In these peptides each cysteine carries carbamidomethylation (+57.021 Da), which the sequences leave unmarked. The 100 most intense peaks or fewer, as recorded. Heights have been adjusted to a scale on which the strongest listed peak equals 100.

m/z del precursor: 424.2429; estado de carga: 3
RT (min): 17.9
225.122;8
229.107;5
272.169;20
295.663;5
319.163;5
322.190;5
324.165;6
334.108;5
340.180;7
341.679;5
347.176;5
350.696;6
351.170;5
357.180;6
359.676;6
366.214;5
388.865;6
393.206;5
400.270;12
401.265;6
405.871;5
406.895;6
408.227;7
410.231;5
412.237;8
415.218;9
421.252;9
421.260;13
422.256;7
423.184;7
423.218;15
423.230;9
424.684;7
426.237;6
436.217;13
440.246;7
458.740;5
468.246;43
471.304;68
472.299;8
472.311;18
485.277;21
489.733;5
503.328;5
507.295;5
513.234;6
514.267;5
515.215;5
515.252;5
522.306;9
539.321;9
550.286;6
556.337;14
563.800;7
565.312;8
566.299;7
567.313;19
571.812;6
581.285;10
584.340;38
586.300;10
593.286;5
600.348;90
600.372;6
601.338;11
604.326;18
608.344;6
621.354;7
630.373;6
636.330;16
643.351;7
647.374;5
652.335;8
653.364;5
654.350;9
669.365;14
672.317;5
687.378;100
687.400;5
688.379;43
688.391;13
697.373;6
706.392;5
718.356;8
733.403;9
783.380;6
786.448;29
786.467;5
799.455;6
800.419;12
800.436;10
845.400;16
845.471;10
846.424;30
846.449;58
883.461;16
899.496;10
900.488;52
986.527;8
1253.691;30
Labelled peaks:
y2: 272.17
y3: 400.27
y4: 471.30
y5: 600.35
y6: 687.38
y7: 786.45
y8: 900.49
y9(2+): 507.30
y10(2+): 571.81
b4: 485.28
b5: 584.34
b7: 800.42
y6-H2O: 669.37
y8-NH3: 883.46
b4-NH3: 468.25
b5-NH3: 567.31
b6-H2O: 653.36
b6-NH3: 654.35
b7-NH3: 783.38
int. ELN: 357.18
int. EAKP: 426.24
y4 iso1: 472.31
y6 iso1: 688.38
Peptide: KELNVSEAKPR, very high
Modified residues: none
Chemical formula: C54H95N17O18
Mass error: +2.2 ppm
Species: Chryseobacterium nematophagum

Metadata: Biological source: Chryseobacterium nematophagum. The sample: material: culture supernatant (secreted proteins); time: overnight culture; extract: TCA precipitation. For digestion, trypsin was used. Note that the instrument was timsTOF HT.